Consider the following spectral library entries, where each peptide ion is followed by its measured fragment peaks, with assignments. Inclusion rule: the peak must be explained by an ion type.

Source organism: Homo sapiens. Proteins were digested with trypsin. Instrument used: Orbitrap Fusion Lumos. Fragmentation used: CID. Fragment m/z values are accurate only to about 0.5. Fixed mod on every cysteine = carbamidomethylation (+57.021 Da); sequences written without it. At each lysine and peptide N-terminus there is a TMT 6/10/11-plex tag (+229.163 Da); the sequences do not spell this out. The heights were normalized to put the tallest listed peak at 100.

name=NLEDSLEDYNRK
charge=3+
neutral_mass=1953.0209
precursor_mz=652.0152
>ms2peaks
344.21,7 (b1+); 376.33,24 (y1+); 405.31,74 (y4++); 457.33,6 (b2+); 462.88,39 (y5++); 515.36,6 (y2-NH3+)
586.42,13 (b3+); 618.50,7 (y8-H2O++); 627.45,100 (y8++); 629.41,13 (y3-NH3+); 684.75,15 (y9++); 701.38,51 (b4+)
702.49,9 (b4+ isotope); 749.42,10 (y10++); 788.43,10 (b5+); 790.01,13 (b11++); 805.98,14 (y11++); 1030.51,16 (b7+)
1145.53,32 (b8+); 1146.52,6 (b8+ isotope)
Conf.: 99%

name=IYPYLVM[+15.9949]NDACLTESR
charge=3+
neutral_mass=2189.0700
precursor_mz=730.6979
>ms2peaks
262.09,32 (y2+); 391.19,39 (y3+); 476.23,15 (y8++); 492.24,67 (y4+); 493.24,21 (y4+ isotope); 506.29,32 (b2+)
507.34,12 (b2+ isotope); 605.30,37 (y5+); 606.64,56 (y10++); 620.53,12 (b8++); 647.52,12 (y11-H2O++); 656.54,61 (y11++)
678.12,67 (b9++); 713.13,44 (y12++ or b10++); 748.30,20 (y6-NH3+); 765.39,59 (y6+); 766.39,78 (b4+); 767.41,39 (b4+ isotope)
793.67,34 (b11++); 836.39,62 (y7+); 837.38,34 (y7+ isotope); 850.41,36 (b12++); 879.48,100 (b5+); 951.36,21 (y8+)
952.43,14 (y8+ isotope); 978.56,80 (b6+); 1065.43,37 (y9+); 1212.47,22 (y10+)
Conf.: 99%

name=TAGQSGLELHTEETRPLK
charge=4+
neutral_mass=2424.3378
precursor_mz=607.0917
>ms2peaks
376.29,12 (y1+); 422.49,100 (y5++); 447.46,20 (y9+++); 485.13,16 (y10+++); 551.53,23 (y7++); 586.25,50 (y3+)
602.06,41 (y8++); 670.37,45 (y9++); 727.22,38 (y10++ or b12++); 731.35,30 (b6+); 732.44,17 (b6+ isotope); 791.74,49 (y11++ or b13++)
844.46,9 (b7+); 876.77,8 (y13++); 973.50,25 (b8+); 974.51,14 (b8+ isotope); 1086.57,14 (b9+); 1087.56,11 (b9+ isotope)
Conf.: 99%